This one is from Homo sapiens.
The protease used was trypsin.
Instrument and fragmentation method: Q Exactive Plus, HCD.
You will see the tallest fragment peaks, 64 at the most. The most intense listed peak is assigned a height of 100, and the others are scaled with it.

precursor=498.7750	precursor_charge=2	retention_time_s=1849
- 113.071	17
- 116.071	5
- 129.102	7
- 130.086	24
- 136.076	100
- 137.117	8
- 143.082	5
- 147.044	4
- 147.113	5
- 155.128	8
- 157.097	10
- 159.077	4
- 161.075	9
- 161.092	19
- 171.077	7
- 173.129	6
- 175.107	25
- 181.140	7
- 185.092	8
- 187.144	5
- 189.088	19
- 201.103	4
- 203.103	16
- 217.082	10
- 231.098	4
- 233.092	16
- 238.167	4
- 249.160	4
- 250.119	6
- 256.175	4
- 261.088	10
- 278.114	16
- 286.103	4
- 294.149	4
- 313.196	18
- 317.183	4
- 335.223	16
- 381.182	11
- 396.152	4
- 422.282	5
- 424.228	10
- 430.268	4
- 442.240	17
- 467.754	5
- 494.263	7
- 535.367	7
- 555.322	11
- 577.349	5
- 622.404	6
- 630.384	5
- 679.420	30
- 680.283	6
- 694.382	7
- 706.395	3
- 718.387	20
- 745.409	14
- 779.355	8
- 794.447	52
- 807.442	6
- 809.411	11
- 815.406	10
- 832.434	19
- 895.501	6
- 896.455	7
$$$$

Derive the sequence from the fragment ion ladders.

Precursor (2+) at m/z 498.7750: neutral mass 995.535 Da.

Series: y; read from: C-terminus; start: water plus a proton (19.018):
y1 181.140: +162.122 = R(+6.02)
y3 422.282: +241.142 = a gap, perhaps L/I + Q
y4 535.367: +113.085 = L/I
y5 622.404: +87.037 = S
y6 679.420: +57.016 = G
y7 794.447: +115.027 = D
y8 895.501: +101.054 = T
Subtracting the last y ion from MH+: 101.04 = T

Partial sequence: TTDGSL{241.142}R[Label:13C(6)]. L is written for L/I.

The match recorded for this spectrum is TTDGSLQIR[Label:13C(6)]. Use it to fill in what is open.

241.142 = QI (calculated 241.143)
Whole peptide: calculated 995.534 Da, measured 995.535.

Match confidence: 0.99
Fragment assignments: 175.107: a2 | 181.140: y1 | 185.092: b2-H2O | 203.103: b2 | 422.282: y3 | 535.367: y4 | 622.404: y5 | 679.420: y6 | 794.447: y7 | 895.501: y8